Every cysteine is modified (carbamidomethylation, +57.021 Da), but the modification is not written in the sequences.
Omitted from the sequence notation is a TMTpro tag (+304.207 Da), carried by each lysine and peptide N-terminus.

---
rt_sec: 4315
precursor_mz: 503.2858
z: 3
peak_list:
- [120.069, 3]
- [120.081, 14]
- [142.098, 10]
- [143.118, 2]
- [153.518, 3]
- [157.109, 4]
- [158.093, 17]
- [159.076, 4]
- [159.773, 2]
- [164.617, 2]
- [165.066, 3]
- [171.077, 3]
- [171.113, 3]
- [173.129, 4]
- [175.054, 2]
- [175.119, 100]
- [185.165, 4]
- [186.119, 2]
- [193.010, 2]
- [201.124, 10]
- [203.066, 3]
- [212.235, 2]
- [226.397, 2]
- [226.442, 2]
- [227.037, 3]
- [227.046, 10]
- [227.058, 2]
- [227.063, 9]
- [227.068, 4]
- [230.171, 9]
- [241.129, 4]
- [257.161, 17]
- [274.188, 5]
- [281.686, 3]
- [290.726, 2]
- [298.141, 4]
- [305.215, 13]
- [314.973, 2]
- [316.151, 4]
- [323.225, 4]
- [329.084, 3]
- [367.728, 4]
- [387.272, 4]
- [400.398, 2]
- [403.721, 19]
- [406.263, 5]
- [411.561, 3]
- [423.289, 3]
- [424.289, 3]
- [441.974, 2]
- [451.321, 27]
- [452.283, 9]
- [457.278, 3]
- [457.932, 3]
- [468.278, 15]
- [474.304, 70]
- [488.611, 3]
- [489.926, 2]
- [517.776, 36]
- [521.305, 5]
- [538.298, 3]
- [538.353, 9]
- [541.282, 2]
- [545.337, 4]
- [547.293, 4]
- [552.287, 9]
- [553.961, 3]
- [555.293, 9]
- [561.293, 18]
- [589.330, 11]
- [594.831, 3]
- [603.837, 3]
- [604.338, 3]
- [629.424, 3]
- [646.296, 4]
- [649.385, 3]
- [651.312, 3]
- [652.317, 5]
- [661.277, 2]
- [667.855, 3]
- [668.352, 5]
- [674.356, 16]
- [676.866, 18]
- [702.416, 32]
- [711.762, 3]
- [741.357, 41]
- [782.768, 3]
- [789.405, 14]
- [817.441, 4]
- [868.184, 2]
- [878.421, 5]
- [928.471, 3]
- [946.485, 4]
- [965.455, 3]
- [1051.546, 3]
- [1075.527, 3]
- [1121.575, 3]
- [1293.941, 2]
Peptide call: TREDLDSLVR
Match confidence: high, 99%
Alternatives: none close
Modifications: only the fixed ones
Chemical formula: C57[13C]7H111N17[15N]2O22
Theoretical neutral mass: 1506.8327 Da
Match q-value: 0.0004
Protein: L-xylulose reductase (Dcxr, Q920P0)
Position in protein: 40-49
Annotated peaks: 175.119 [y1] | 274.188 [y2] | 387.272 [y3] | 474.304 [y4] | 589.330 [y5] | 702.416 [y6] | 817.441 [y7] | 946.485 [y8] | 406.263 [b1] | 281.686 [b2++] | 403.721 [b4++] | 517.776 [b6++] | 1121.575 [b7] | 561.293 [b7++] | 157.109 [y1-H2O] | 158.093 [y1-NH3] | 257.161 [y2-NH3] | 457.278 [y4-NH3] | 928.471 [y8-H2O] | 545.337 [b2-NH3] | 789.405 [b4-NH3] | 552.287 [b7-H2O++] | 173.129 [int SL-CO] | 201.124 [int SL] | 203.066 [int DS] | 298.141 [int LDS-H2O] | 316.151 [int LDS] | 305.215 [intact tag]

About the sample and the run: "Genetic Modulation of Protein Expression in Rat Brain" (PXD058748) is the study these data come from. In terms of species, the sample is from Rattus norvegicus. Experimental condition: material: whole brain. The digesting enzyme was trypsin. Spectra from Orbitrap Fusion, fragmentation method HCD.